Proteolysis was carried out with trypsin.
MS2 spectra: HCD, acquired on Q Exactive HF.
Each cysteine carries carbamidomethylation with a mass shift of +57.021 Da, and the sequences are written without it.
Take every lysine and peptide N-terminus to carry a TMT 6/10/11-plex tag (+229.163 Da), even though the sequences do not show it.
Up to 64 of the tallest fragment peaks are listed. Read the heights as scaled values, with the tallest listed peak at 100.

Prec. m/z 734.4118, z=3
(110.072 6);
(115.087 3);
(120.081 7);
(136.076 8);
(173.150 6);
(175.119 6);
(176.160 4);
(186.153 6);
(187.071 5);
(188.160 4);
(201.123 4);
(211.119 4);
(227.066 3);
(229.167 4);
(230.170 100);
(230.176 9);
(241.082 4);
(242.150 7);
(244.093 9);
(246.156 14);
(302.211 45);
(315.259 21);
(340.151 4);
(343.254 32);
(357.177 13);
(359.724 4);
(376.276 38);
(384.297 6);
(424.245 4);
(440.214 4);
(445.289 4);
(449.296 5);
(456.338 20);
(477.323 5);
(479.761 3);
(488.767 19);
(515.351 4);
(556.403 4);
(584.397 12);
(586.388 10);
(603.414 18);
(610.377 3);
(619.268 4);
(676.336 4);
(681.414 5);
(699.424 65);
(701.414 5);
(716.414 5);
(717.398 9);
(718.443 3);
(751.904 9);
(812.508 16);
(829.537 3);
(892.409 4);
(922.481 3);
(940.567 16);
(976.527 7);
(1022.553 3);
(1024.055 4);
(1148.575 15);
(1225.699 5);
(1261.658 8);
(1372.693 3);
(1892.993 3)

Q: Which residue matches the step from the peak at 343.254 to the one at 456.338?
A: A gap of 113.084 fits leucine or isoleucine (L/I), residue mass 113.084.

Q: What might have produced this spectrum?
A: LLQDLQLGDEEDARK (confidence 0.99)

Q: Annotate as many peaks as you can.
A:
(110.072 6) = none;
(115.087 3) = none;
(120.081 7) = none;
(136.076 8) = none;
(173.150 6) = none;
(175.119 6) = none;
(176.160 4) = none;
(186.153 6) = none;
(187.071 5) = internal DA;
(188.160 4) = none;
(201.123 4) = none;
(211.119 4) = none;
(227.066 3) = none;
(229.167 4) = none;
(230.170 100) = whole tag;
(230.176 9) = none;
(241.082 4) = none;
(242.150 7) = internal LQ;
(244.093 9) = internal QD;
(246.156 14) = none;
(302.211 45) = y3^2;
(315.259 21) = a1;
(340.151 4) = none;
(343.254 32) = b1;
(357.177 13) = internal LQD;
(359.724 4) = y4^2;
(376.276 38) = y1;
(384.297 6) = none;
(424.245 4) = y5^2;
(440.214 4) = none;
(445.289 4) = none;
(449.296 5) = none;
(456.338 20) = b2;
(477.323 5) = none;
(479.761 3) = y6-H2O^2;
(488.767 19) = y6^2;
(515.351 4) = y2-NH3;
(556.403 4) = a3;
(584.397 12) = b3;
(586.388 10) = y3-NH3;
(603.414 18) = y3;
(610.377 3) = none;
(619.268 4) = none;
(676.336 4) = none;
(681.414 5) = b4-H2O;
(699.424 65) = b4;
(701.414 5) = y4-NH3;
(716.414 5) = none;
(717.398 9) = none;
(718.443 3) = y4;
(751.904 9) = y11^2;
(812.508 16) = b5;
(829.537 3) = none;
(892.409 4) = none;
(922.481 3) = none;
(940.567 16) = b6;
(976.527 7) = y6;
(1022.553 3) = none;
(1024.055 4) = none;
(1148.575 15) = y8;
(1225.699 5) = b9;
(1261.658 8) = y9;
(1372.693 3) = y10-NH3;
(1892.993 3) = none

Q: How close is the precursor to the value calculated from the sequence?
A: The computed m/z is 734.4108; the error is therefore +1.4 ppm.

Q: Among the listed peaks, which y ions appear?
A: y1, y3, y4, y5, y6, y8, y9 and y11.

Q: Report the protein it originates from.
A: Ribosome biogenesis protein BMS1 homolog (BMS1, Q14692), residues 25 to 39.